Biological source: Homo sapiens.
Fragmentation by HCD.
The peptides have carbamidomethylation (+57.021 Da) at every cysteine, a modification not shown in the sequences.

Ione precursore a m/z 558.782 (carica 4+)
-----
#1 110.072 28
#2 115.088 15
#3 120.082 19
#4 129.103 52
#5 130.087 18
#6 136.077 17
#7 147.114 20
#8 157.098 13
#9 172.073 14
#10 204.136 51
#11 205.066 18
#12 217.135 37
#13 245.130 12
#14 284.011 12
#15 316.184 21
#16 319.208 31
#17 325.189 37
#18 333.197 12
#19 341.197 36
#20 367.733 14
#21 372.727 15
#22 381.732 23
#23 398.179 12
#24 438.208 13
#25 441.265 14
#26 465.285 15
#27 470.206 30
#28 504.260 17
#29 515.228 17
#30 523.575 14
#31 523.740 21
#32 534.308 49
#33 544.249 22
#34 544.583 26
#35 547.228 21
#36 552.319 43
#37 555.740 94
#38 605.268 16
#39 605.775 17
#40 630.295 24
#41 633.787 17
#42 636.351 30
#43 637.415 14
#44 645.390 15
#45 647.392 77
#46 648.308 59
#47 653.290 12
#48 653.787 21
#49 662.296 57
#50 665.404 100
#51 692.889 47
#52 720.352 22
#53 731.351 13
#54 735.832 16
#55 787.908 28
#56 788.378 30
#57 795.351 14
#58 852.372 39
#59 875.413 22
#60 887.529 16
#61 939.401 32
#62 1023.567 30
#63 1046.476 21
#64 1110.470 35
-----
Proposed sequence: ITLHSLPFGGVGNSGM(ox)GSYHGK [0.99]
Calculated monoisotopic mass: 2231.0793 Da
Explained intensity: 77%
Cleavages seen: 16 of 21
Protein match: Aldehyde dehydrogenase, dimeric NADP-preferring (ALDH3A1, P30838)
Neutral mass: 2231.099 Da
Residues the ladder does not order: I1-H4, G12-N13, G17-S18
Fragment annotation: 147.114 -> y1, 204.136 -> y2, 341.197 -> y3, 504.260 -> y4, 648.308 -> y6, 795.351 -> y7, 398.179 -> y7^2, 852.372 -> y8, 939.401 -> y9, 470.206 -> y9^2, 1110.470 -> y11, 555.740 -> y11^2, 605.268 -> y12^2, 633.787 -> y13^2, 662.296 -> y14^2, 735.832 -> y15^2, 465.285 -> b4, 552.319 -> b5, 665.404 -> b6, 381.732 -> b7^2, 1023.567 -> b10, 129.103 -> y1-18, 130.087 -> y1-17, 731.351 -> y7-64, 788.378 -> y8-64, 438.208 -> y9-64^2, 1046.476 -> y11-64, 523.740 -> y11-64^2, 547.228 -> y11-17^2, 630.295 -> y14-64^2, 653.290 -> y14-18^2, 653.787 -> y14-17^2, 875.413 -> y18-18^2, 534.308 -> b5-18, 647.392 -> b6-18, 372.727 -> b7-18^2, 157.098 -> internal-GV, 172.073 -> internal-GN, 205.066 -> internal-GM(ox), 217.135 -> internal-PF-28, 245.130 -> internal-PF, 110.072 -> H immonium, 120.082 -> F immonium, 136.077 -> Y immonium, 605.775 -> y12^2 M+1